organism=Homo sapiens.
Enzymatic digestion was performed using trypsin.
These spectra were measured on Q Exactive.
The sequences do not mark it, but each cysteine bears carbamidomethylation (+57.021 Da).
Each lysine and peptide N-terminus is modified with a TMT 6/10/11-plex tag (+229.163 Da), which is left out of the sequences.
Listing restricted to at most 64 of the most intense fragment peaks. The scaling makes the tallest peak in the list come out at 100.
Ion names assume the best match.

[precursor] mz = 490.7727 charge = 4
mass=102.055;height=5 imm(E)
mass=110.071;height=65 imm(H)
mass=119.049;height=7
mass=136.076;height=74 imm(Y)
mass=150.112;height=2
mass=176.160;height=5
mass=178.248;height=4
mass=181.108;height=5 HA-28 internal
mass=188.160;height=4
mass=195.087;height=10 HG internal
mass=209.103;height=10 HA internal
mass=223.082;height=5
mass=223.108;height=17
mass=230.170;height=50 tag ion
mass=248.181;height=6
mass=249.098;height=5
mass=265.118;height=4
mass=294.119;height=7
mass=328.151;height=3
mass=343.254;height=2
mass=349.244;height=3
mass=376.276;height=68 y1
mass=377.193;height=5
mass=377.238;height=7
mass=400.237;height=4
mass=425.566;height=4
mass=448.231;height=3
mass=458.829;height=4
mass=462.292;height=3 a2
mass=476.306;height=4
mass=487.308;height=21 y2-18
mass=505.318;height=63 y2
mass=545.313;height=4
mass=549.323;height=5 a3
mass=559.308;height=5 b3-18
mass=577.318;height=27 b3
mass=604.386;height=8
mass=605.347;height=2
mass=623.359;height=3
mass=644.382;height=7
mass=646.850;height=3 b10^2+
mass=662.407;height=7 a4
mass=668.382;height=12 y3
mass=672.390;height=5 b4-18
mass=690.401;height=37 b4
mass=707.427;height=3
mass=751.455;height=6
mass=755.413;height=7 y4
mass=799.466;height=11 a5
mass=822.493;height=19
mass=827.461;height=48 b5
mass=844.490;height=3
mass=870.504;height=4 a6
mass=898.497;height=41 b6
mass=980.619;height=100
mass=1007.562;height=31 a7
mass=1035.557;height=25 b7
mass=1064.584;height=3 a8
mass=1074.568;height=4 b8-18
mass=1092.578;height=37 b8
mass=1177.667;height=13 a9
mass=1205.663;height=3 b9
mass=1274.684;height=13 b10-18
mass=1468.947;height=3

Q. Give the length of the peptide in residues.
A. The peptide has 13 residues.

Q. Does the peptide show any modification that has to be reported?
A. No, there is none to report.

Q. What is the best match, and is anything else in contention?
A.
* PYSLHAHGLSYEK, secure, 99%

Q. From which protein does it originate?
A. Coagulation factor V (F5, P12259), residues 1667 to 1679.

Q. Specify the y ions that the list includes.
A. y1, y2, y3 and y4.

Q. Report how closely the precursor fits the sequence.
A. Theory gives m/z 490.7728; the error is then -0.2 ppm.